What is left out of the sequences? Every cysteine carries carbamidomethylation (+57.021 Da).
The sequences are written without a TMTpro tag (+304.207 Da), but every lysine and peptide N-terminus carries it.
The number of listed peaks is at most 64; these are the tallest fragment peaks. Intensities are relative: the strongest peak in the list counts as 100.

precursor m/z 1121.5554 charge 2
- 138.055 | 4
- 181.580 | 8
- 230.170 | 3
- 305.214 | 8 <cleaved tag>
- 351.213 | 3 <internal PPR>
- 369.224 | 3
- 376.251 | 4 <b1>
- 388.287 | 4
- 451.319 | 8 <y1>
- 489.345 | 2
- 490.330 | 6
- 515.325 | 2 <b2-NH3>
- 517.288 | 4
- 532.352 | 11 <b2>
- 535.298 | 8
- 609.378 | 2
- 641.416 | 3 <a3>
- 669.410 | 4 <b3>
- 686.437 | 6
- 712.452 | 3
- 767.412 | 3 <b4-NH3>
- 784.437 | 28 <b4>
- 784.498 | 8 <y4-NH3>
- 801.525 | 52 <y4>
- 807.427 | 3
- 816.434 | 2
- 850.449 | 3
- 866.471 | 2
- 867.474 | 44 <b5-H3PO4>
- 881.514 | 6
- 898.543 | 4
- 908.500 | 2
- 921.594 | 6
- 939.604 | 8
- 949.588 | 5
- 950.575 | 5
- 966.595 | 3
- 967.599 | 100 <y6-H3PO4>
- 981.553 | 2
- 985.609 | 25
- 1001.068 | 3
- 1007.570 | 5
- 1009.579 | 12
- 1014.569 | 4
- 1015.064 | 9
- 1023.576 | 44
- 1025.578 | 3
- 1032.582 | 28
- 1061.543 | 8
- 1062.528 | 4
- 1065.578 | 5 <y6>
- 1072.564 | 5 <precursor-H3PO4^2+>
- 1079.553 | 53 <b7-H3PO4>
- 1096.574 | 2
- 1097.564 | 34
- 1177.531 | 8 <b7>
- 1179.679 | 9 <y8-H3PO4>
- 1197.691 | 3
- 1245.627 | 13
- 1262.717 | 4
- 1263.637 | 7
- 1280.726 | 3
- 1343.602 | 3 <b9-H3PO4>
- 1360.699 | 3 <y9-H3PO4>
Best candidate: ARHDT(ph)PDPS(ph)PPRK
Confidence: 99%
Modifications: phosphorylation on T5 and phosphorylation on S9
Elemental formula: C78[13C]14H152N24[15N]4O32P2
Calculated monoisotopic mass: 2241.0954 Da
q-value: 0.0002
Protein: BUD13 homolog (Bud13, Q8R149)
Species: Mus musculus
Precursor neutral mass: 2241.096 Da
Order taken from the database: T5-D7, P8-S9, P10-R12

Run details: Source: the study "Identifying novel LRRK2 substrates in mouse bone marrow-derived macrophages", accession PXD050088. The sample was obtained from Mus musculus. Sample details: material: bone marrow-derived macrophages. The digesting enzyme was trypsin. Run on Orbitrap Eclipse, fragmented with HCD.